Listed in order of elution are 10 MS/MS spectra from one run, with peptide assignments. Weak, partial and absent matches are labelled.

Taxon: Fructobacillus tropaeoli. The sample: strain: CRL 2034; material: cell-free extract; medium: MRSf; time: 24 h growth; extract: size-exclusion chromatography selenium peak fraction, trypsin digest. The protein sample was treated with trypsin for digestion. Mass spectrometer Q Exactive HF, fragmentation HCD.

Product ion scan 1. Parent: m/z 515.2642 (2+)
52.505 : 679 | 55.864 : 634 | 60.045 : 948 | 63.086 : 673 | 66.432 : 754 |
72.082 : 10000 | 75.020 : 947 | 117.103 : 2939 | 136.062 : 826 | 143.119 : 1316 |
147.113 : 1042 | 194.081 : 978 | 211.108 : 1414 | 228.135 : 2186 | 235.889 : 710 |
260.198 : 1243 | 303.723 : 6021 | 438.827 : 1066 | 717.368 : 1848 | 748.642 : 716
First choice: VQSGPDADIK [0.90]
Theoretical neutral mass: 1028.5138 Da; Cleavages seen: 3 of 9
Matched peaks:
60.045	imm S
72.082	imm V
147.113	y1+
211.108	b2-NH3+
228.135	b2+
260.198	y2+

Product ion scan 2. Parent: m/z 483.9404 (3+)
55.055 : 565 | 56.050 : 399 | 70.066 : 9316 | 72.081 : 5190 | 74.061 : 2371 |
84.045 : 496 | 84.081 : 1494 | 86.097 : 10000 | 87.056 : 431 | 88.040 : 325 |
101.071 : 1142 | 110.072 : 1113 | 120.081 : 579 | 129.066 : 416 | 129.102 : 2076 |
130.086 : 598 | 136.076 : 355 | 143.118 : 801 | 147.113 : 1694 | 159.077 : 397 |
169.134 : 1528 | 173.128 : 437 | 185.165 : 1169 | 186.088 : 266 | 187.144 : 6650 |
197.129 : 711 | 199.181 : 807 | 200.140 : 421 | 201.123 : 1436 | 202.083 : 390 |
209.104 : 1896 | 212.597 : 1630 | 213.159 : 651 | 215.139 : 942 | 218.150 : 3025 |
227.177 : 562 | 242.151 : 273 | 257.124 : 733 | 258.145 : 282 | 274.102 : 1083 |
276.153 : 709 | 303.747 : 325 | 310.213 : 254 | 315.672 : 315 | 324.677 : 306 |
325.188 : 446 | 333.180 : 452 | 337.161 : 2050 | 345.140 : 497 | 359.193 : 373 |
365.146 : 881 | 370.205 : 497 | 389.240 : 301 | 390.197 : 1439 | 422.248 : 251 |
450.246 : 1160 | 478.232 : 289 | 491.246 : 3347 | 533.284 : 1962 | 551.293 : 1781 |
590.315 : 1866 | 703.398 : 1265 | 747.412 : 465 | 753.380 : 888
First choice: AHQITPVLVTGDAK [0.99]
Theoretical neutral mass: 1448.7987 Da; Cleavages seen: 12 of 13
Matched peaks:
70.066	imm P
72.081	imm V
74.061	y1++
84.045	imm Q-NH3
84.081	imm K-NH3
86.097	imm L/I
88.040	imm D
101.071	imm Q
110.072	imm H
129.102	y1-H2O+
130.086	y1-NH3+
147.113	y1+
159.077	TG internal
169.134	PV-CO internal
185.165	VL-CO internal
187.144	IT-CO internal
197.129	PV internal
200.140	y2-H2O+
201.123	y2-NH3+
209.104	b2+
213.159	VL internal
215.139	IT internal
218.150	y2+
242.151	QI internal
258.145	VTG internal
274.102	TGD internal
276.153	b5++
310.213	PVL internal
315.672	b6-H2O++
324.677	b6++
333.180	y3+
337.161	b3+
345.140	TGDA internal
390.197	y4+
422.248	a4+
450.246	b4+
491.246	y5+
533.284	b5-H2O+
551.293	b5+
590.315	y6+
703.398	y7+
747.412	b7+

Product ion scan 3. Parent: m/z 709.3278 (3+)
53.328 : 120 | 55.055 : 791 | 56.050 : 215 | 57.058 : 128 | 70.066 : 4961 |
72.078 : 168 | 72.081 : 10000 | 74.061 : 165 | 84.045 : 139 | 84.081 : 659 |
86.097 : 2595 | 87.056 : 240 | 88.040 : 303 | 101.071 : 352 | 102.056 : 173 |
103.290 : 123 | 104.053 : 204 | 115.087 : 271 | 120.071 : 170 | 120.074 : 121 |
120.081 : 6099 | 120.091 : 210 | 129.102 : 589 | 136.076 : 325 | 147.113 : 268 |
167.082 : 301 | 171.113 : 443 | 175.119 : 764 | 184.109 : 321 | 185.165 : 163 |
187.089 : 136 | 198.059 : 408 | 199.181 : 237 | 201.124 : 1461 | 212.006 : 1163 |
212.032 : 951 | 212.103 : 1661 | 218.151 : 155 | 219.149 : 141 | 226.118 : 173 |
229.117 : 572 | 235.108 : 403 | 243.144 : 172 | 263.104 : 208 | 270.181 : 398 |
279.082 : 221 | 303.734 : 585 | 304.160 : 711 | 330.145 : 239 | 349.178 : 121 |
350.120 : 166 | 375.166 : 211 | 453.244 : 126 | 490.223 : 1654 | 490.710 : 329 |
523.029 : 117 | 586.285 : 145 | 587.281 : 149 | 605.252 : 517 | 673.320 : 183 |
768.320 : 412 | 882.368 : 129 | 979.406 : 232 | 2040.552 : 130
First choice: DLNKDTVDFVPNYDGEER [0.99]
Theoretical neutral mass: 2124.9600 Da; Cleavages seen: 9 of 17
Matched peaks:
70.066	imm P
72.081	imm V
74.061	imm T
84.045	imm E-H2O
84.081	imm K-NH3
86.097	imm L/I
87.056	imm N
88.040	a1+
102.056	imm E
120.081	imm F
136.076	imm Y
175.119	y1+
184.109	PN-CO internal
201.124	a2+
212.103	PN internal
229.117	b2+
235.108	DF-CO internal
243.144	NK internal
263.104	DF internal
304.160	y2+
375.166	PNY internal
453.244	b4-H2O+
490.223	y4+
586.285	b5+
605.252	y5+
768.320	y6+
882.368	y7+
979.406	y8+

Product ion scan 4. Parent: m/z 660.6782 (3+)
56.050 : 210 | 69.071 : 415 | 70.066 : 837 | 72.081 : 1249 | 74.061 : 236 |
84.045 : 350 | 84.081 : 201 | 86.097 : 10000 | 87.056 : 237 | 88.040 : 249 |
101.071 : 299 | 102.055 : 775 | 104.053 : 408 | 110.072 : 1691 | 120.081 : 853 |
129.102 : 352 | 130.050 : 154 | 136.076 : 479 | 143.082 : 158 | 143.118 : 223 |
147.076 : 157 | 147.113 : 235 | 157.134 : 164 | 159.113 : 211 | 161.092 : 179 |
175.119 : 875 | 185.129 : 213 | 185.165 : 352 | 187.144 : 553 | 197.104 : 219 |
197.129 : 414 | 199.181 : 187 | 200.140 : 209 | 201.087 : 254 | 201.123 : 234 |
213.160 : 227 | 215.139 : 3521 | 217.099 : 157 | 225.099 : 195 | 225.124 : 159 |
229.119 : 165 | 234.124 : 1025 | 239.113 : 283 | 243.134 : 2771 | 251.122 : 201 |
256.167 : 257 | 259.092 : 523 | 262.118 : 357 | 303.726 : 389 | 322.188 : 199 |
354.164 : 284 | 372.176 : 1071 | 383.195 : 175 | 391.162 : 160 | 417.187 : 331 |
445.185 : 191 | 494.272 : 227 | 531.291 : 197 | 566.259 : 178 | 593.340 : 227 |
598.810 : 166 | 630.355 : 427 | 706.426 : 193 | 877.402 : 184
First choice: IEEIEAVTHHDIVAFTR [0.90]
Theoretical neutral mass: 1979.0112 Da; Cleavages seen: 7 of 16
Matched peaks:
72.081	imm V
74.061	imm T
84.045	imm E-H2O
86.097	imm L/I
88.040	imm D
102.055	imm E
110.072	imm H
120.081	imm F
175.119	y1+
185.165	IV-CO internal
201.087	EA internal
201.123	VT internal
213.160	IV internal
215.139	a2+
225.124	b2-H2O+
229.119	DI internal
239.113	TH internal
243.134	b2+
259.092	EE internal
354.164	b3-H2O+
372.176	b3+
494.272	y4+
593.340	y5+
598.810	y10++
706.426	y6+

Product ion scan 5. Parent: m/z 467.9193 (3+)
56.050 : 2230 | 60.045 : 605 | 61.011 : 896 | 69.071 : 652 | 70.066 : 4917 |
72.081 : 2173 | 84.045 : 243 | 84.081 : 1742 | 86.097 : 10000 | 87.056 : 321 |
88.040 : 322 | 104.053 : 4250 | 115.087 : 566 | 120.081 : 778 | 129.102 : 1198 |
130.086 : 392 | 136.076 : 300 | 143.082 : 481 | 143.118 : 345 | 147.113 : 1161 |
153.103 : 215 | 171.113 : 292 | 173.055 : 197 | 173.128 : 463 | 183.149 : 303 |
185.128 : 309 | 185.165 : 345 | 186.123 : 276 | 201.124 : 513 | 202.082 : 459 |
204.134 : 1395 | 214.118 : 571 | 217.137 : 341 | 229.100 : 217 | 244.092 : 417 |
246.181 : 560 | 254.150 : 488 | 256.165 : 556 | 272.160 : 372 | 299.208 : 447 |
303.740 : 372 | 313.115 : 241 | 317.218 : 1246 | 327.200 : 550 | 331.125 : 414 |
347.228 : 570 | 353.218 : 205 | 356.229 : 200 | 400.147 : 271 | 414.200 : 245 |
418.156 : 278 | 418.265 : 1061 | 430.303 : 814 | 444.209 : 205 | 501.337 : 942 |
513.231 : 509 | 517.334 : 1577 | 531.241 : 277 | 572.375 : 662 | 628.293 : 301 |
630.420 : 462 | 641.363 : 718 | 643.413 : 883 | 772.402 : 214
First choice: ISNESPMAAALLGK [0.99]
Theoretical neutral mass: 1400.7334 Da; Cleavages seen: 11 of 13
Matched peaks:
60.045	imm S
70.066	imm P
84.045	imm E-H2O
84.081	imm K-NH3
86.097	imm L/I
87.056	imm N
104.053	imm M
115.087	AA-CO internal
129.102	y1-H2O+
130.086	y1-NH3+
143.082	AA internal
143.118	LG-CO internal
147.113	y1+
171.113	LG internal
173.128	a2+
185.128	AL internal
186.123	y2-H2O+
201.124	b2+
202.082	SN internal
204.134	y2+
214.118	AAA internal
229.100	PM internal
244.092	NE internal
256.165	AAL internal
313.115	SNE-H2O internal
317.218	y3+
327.200	AAAL internal
331.125	SNE internal
418.156	SNES internal
430.303	y4+
444.209	b4+
501.337	y5+
513.231	b5-H2O+
531.241	b5+
572.375	y6+
628.293	b6+
643.413	y7+
Likely also present: KVAGIGDMIVATVK, charge 3, m/z 467.94; its peaks: y2+ 246.181, b3+ 299.208, y3+ 347.228, b4+ 356.229, y4+ 418.265, y5+ 517.334, y6+ 630.420, b7+ 641.363, b8+ 772.402

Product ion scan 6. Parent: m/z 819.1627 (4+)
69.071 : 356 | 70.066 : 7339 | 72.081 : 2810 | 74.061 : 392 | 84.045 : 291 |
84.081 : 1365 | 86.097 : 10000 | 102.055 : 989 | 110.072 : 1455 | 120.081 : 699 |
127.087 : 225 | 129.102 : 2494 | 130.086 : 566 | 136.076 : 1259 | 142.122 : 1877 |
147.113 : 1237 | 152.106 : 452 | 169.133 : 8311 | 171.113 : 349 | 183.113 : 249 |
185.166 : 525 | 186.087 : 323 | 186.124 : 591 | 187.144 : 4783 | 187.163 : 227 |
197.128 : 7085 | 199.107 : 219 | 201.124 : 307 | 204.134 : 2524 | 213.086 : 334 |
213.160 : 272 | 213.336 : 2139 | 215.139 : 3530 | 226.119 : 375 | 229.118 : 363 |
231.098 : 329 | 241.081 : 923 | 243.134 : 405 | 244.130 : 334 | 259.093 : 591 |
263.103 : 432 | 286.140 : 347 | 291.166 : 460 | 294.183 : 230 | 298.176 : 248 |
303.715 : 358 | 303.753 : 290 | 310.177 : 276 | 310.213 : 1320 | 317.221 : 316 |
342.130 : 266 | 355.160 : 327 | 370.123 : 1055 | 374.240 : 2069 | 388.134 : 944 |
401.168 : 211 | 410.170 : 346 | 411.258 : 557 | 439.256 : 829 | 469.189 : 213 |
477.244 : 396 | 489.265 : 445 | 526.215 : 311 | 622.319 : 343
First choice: ITPVIEGGDIDKEAYSGEGVHINSGFVDGLGK [0.90]
Theoretical neutral mass: 3272.6201 Da; Cleavages seen: 8 of 31
Matched peaks:
70.066	imm P
72.081	imm V
74.061	y1++
84.045	imm E-H2O
84.081	imm K-NH3
86.097	imm L/I
102.055	imm E
110.072	imm H
120.081	imm F
129.102	y1-H2O+
130.086	y1-NH3+
136.076	imm Y
147.113	y1+
171.113	GL internal
185.166	VI-CO internal
186.124	y2-H2O+
187.144	a2+
197.128	b2-H2O+
199.107	TP internal
201.124	DI-CO internal
204.134	y2+
213.160	VI internal
215.139	b2+
229.118	DI internal
243.134	IE internal
244.130	DK internal
286.140	GDI internal
294.183	b3-H2O+
298.176	TPV internal
310.213	PVI internal
317.221	y3+
374.240	y4+
401.168	GDID internal
411.258	b4+
439.256	PVIE internal
489.265	y5+
622.319	y12++

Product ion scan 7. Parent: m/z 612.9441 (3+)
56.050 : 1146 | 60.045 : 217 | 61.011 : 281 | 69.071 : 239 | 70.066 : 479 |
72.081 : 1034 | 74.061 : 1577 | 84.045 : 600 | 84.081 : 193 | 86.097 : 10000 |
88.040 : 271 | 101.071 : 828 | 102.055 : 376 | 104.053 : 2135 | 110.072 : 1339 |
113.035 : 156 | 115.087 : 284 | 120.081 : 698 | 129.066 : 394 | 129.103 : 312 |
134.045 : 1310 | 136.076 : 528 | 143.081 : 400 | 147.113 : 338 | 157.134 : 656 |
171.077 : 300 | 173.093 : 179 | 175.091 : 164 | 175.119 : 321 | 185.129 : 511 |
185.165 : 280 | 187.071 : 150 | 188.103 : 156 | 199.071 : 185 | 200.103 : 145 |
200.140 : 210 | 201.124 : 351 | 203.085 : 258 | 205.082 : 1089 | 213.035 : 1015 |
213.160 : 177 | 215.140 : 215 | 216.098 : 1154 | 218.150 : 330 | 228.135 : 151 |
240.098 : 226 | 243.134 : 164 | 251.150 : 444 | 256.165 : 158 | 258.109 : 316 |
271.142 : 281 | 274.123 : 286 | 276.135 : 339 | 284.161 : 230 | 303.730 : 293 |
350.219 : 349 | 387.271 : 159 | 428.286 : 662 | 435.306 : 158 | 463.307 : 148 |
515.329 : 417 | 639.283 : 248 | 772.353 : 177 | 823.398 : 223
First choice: AAQETAEALSEDMTALAD [0.90]
Theoretical neutral mass: 1835.8095 Da; Cleavages seen: 5 of 17
Matched peaks:
60.045	imm S
74.061	imm T
84.045	imm E-H2O
86.097	imm L/I
88.040	imm D
101.071	imm Q
102.055	imm E
104.053	imm M
115.087	a2+
134.045	y1+
143.081	b2+
157.134	AL-CO internal
173.093	TA internal
185.129	AL internal
187.071	y2-H2O+
200.103	AQ internal
201.124	LS internal
205.082	y2+
240.098	QE-H2O internal
256.165	ALA internal
258.109	QE internal
271.142	b3+
772.353	b8+

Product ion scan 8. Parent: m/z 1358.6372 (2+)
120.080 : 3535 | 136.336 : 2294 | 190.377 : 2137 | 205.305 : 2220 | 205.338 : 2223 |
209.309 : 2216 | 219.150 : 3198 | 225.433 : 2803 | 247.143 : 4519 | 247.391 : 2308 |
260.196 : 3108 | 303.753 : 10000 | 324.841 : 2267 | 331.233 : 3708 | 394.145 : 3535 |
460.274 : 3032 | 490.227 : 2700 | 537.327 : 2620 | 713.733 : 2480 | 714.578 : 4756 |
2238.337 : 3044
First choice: VFMDTETYEQINISDDNLQEALK [0.60]
Matched peaks:
120.080	imm F
219.150	a2+
247.143	b2+
260.196	y2+
331.233	y3+
394.145	FMD internal
460.274	y4+

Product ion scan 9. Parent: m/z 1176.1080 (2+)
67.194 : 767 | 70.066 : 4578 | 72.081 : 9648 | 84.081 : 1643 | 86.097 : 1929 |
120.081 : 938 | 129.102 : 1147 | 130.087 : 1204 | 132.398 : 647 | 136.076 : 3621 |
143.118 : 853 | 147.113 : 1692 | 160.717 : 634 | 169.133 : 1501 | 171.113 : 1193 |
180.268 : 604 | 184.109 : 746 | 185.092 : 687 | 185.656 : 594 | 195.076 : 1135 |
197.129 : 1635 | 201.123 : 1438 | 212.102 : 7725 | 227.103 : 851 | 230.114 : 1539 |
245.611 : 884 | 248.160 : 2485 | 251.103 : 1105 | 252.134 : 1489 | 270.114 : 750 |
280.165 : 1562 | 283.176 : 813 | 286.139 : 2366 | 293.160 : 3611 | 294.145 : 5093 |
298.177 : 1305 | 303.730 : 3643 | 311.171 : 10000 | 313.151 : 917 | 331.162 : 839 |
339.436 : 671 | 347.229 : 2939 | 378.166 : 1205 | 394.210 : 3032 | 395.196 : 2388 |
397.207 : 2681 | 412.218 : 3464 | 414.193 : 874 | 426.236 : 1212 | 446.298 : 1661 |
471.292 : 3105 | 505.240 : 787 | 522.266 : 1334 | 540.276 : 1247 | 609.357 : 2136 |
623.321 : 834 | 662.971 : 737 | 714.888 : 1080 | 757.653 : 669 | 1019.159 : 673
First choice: NPVTQTTWAAFEPALDYVVTK [0.90]
Theoretical neutral mass: 2350.1845 Da; Cleavages seen: 9 of 20
Matched peaks:
70.066	imm P
72.081	imm V
84.081	imm K-NH3
86.097	imm L/I
120.081	imm F
129.102	y1-H2O+
130.087	y1-NH3+
136.076	imm Y
147.113	y1+
169.133	PV-CO internal
184.109	a2+
195.076	b2-NH3+
197.129	PV internal
201.123	VT internal
212.102	b2+
227.103	EP internal
230.114	TQ internal
248.160	y2+
280.165	PVT-H2O internal
283.176	a3+
293.160	b3-H2O+
294.145	b3-NH3+
298.177	PVT internal
311.171	b3+
313.151	TQT-H2O internal
331.162	TQT internal
347.229	y3+
378.166	DYV internal
394.210	b4-H2O+
395.196	b4-NH3+
397.207	PALD internal
412.218	b4+
426.236	PVTQ internal
446.298	y4+
522.266	b5-H2O+
540.276	b5+
609.357	y5+

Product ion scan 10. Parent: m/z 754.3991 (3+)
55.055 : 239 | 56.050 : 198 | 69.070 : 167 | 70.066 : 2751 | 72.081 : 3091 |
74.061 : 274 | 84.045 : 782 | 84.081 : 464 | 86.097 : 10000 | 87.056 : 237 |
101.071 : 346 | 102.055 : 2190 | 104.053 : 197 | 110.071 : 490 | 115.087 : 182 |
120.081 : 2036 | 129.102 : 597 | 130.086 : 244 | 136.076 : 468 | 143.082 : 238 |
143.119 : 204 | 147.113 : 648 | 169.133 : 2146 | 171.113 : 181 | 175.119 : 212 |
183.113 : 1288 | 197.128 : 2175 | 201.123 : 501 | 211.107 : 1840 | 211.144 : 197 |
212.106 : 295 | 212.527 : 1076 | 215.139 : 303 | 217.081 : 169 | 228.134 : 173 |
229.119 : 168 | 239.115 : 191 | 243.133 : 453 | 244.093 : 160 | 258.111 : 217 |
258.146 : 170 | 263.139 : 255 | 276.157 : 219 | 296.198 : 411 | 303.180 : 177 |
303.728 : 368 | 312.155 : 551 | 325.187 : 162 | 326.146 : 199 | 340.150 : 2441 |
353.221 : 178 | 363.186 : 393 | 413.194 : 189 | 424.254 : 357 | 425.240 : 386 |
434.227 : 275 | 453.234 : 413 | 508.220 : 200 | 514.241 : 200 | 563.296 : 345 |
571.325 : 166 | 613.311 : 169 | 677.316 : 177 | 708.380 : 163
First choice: (-17.03)-QVELPVVGAFHTPLLNEASEK [0.90]
Theoretical neutral mass: 2260.1739 Da; Cleavages seen: 8 of 20
Matched peaks:
70.066	imm P
72.081	imm V
74.061	y1++
84.045	a1+
84.081	imm K-NH3
86.097	imm L/I
87.056	imm N
101.071	imm Q
102.055	imm E
110.071	imm H
120.081	imm F
129.102	y1-H2O+
130.086	y1-NH3+
147.113	y1+
169.133	PV-CO internal
183.113	a2+
197.128	PV internal
201.123	VE-CO internal
211.107	b2+
211.144	LP internal
215.139	EL-CO internal
217.081	SE internal
228.134	LN internal
229.119	VE internal
239.115	HT internal
243.133	EL internal
244.093	NE internal
258.146	y2-H2O+
276.157	y2+
296.198	PVV internal
312.155	a3+
340.150	b3+
353.221	PVVG internal
363.186	y3+
413.194	GAFH internal
424.254	PVVGA internal
425.240	a4+
434.227	y4+
453.234	b4+
571.325	PVVGAF internal
677.316	y6+